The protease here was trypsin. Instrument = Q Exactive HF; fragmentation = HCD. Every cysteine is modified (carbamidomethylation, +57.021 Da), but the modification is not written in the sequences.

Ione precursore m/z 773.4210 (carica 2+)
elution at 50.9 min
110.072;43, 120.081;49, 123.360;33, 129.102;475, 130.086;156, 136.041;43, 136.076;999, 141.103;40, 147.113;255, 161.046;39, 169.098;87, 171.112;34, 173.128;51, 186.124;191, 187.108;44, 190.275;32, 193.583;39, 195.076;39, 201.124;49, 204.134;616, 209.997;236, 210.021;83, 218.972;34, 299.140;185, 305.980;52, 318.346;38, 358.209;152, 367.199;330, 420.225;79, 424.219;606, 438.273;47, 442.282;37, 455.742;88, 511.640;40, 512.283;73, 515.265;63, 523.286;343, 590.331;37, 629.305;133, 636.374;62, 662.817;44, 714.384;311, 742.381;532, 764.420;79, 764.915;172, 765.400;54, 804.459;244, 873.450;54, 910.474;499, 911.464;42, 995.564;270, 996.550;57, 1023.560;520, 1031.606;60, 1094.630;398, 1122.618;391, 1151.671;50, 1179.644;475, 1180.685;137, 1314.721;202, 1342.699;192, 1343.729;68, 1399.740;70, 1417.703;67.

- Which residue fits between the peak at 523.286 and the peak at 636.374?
  gap=113.088; residue=leucine or isoleucine (L/I); residue mass=113.084

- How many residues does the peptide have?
  15 amino acid residues.

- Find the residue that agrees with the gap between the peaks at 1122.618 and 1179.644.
  The difference is 57.026, which corresponds to glycine (G), residue mass 57.021.

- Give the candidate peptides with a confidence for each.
  RAGTENIPAIVGYGK
Reliability: high
Other possibilities: -

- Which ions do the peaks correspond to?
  {"y1": 147.113, "y2": 204.134, "y3": 367.199, "y4": 424.219, "y5": 523.286, "y6": 636.374, "y8": 804.459, "y10": 1031.606, "b5": 515.265, "b6": 629.305, "b7": 742.381, "b8++": 420.225, "b9": 910.474, "b9++": 455.742, "b10": 1023.560, "b10++": 512.283, "b11": 1122.618, "b12": 1179.644, "b12++": 590.331, "b13": 1342.699, "b14": 1399.740, "y1-H2O": 129.102, "y1-NH3": 130.086, "y2-H2O": 186.124, "y2-NH3": 187.108, "a10": 995.564, "a11": 1094.630, "a13": 1314.721, "prec-H2O++": 764.420, "prec-NH3++": 764.915, "int PA-CO": 141.103, "int PA": 169.098, "int PAIVG": 438.273, "imm(Y)": 136.076}